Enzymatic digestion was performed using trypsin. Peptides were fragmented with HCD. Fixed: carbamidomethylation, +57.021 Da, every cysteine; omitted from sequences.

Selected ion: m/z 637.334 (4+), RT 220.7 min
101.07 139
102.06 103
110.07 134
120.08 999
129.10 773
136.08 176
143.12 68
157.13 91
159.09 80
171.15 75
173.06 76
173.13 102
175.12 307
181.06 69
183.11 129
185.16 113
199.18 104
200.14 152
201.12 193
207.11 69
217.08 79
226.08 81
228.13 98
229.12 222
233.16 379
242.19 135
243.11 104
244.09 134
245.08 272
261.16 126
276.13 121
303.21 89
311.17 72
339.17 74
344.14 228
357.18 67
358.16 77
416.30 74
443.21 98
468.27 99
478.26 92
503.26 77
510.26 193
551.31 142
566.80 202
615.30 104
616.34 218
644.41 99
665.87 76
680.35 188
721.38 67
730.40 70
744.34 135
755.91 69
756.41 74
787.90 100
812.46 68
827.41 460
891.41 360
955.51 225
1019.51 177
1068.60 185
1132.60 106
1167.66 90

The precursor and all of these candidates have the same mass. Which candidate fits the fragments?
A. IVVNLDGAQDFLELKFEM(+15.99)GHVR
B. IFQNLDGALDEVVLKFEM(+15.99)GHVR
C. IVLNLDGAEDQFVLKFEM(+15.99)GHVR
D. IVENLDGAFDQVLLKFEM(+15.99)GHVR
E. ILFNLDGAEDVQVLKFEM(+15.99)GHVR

B
Matched b and y ion counts: 9 for A, 15 for B, 10 for C, 9 for D and 10 for E.

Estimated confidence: very high
Fragment matches: imm Q = 101.07; imm E = 102.06; imm H = 110.07; imm F = 120.08; y1 = 175.12; a2 = 233.16; int. DGA = 244.09; b2 = 261.16; int. DEV = 344.14; int. LDGA = 357.18; int. LDE = 358.16; int. DEVV = 443.21; y4 = 468.27; y8-CH4SO++ = 478.26; b4 = 503.26; y8++ = 510.26; y5-CH4SO = 551.31; y9++ = 566.80; y5 = 615.30; b5 = 616.34; y11++ = 665.87; y6-CH4SO = 680.35; y12-H2O++ = 721.38; y12++ = 730.40; y6 = 744.34; y13-CH4SO++ = 755.91; y13-CH4SO++ M+1 = 756.41; y13++ = 787.90; y7-CH4SO = 827.41; y7 = 891.41; y8-CH4SO = 955.51; y8 = 1019.51; y9-CH4SO = 1068.60; y9 = 1132.60; y10-CH4SO = 1167.66